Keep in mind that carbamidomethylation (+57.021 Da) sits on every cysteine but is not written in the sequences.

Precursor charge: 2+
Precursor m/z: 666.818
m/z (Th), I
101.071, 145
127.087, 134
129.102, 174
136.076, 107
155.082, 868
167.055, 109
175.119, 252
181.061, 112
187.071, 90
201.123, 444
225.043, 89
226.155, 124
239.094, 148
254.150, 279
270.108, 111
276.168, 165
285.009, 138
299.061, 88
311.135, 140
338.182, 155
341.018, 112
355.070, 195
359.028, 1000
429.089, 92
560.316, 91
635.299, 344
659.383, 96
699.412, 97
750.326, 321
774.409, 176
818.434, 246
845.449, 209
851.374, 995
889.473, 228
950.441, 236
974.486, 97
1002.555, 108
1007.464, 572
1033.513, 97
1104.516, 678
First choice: DLPGVTDTEETR (confidence 99%)
Modified residues: none
Chemical formula: C54H89N15O24
Theoretical neutral mass: 1331.6205 Da
Bond coverage: 8 of 11
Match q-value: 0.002
Taxon: Mus musculus
Stretches of unproven order: D1-L2, T8-E10
Labelled peaks:
  851.37 y7
  155.08 int. PG
  1104.52 y10
  1007.46 y9
  201.12 a2
  635.30 y5
  750.33 y6
  254.15 int. PGV
  175.12 y1
  950.44 y8
  276.17 y2
  127.09 int. PG-CO

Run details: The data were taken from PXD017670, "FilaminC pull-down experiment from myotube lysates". Species in the dataset: Homo sapiens and Mus musculus. The sample: strain: C2 myotubes; material: myotube lysate pull-down eluate (gel band). The protein sample was treated with trypsin for digestion. Acquisition was done on Q Exactive. Processing: isotope clusters collapsed and converted to charge 1; other peaks left as measured.